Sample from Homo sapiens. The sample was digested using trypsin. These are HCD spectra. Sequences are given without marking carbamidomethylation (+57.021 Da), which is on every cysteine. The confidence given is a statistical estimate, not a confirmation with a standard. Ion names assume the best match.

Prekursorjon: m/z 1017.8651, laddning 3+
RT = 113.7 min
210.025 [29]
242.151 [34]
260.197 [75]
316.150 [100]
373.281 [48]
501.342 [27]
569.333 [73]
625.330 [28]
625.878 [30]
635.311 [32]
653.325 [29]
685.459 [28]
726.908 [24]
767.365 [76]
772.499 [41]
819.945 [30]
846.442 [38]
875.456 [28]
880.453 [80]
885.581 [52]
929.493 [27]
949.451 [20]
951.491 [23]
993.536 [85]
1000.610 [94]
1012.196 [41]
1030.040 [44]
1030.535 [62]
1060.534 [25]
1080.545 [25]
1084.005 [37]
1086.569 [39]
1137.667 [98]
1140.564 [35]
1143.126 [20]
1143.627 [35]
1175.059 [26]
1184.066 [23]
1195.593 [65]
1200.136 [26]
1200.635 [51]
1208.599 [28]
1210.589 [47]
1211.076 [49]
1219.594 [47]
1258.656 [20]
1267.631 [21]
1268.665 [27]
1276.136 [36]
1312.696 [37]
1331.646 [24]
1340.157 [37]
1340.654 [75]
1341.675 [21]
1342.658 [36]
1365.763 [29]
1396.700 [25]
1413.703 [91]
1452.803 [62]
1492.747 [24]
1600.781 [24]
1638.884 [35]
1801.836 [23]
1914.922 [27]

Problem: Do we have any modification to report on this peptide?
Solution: Yes. On the peptide: deamidation on N19.

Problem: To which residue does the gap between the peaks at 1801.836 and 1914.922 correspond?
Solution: The residue mass of leucine or isoleucine (L/I) is 113.084, which matches the gap of 113.086.

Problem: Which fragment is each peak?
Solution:
| m/z | ion |
|---|---|
| 260.20 | y2 |
| 373.28 | y3 |
| 501.34 | y4 |
| 685.46 | y6 |
| 772.50 | y7 |
| 885.58 | y8 |
| 1000.61 | y9 |
| 1137.67 | y10 |
| 569.33 | y10²⁺ |
| 625.88 | y11²⁺ |
| 1365.76 | y12 |
| 1452.80 | y13 |
| 726.91 | y13²⁺ |
| 1638.88 | y14 |
| 819.95 | y14²⁺ |
| 1030.04 | y18²⁺ |
| 1086.57 | y19²⁺ |
| 1143.13 | y20²⁺ |
| 1200.14 | y21²⁺ |
| 1268.67 | y22²⁺ |
| 316.15 | b3 |
| 653.33 | b6 |
| 767.37 | b7 |
| 880.45 | b8 |
| 993.54 | b9 |
| 1195.59 | b11 |
| 1342.66 | b12 |
| 1413.70 | b13 |
| 1801.84 | b16 |
| 1914.92 | b17 |
| 1084.01 | b19²⁺ |
| 1140.56 | b20²⁺ |
| 1184.07 | b21²⁺ |
| 1219.59 | b22²⁺ |
| 1276.14 | b23²⁺ |
| 1340.16 | b24²⁺ |
| 1396.70 | b25²⁺ |
| 635.31 | b6-H2O |
| 949.45 | b17-NH3²⁺ |
| 1175.06 | b21-H2O²⁺ |
| 1210.59 | b22-H2O²⁺ |
| 1211.08 | b22-NH3²⁺ |
| 1267.63 | b23-NH3²⁺ |
| 1331.65 | b24-NH3²⁺ |
| 625.33 | a6 |
| 1012.20 | parent-NH3³⁺ |
| 242.15 | int(LQ) |
| 1030.54 | y18²⁺ 13C |
| 1143.63 | y20²⁺ 13C |
| 1200.64 | y21²⁺ 13C |
| 1340.65 | b24²⁺ 13C |

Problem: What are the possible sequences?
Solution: SLDLSHNLISDFAWSDLHN[+0.9840]LSALQLLK (99%)

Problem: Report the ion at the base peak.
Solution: The annotation at m/z 316.150 is b3, which stands for the first 3 residues (SLD), charge 1+.

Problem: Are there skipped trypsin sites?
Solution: No, none.

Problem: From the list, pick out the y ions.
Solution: y2, y3, y4, y6, y7, y8, y9, y10, y11, y12, y13, y14, y18, y19, y20, y21 and y22.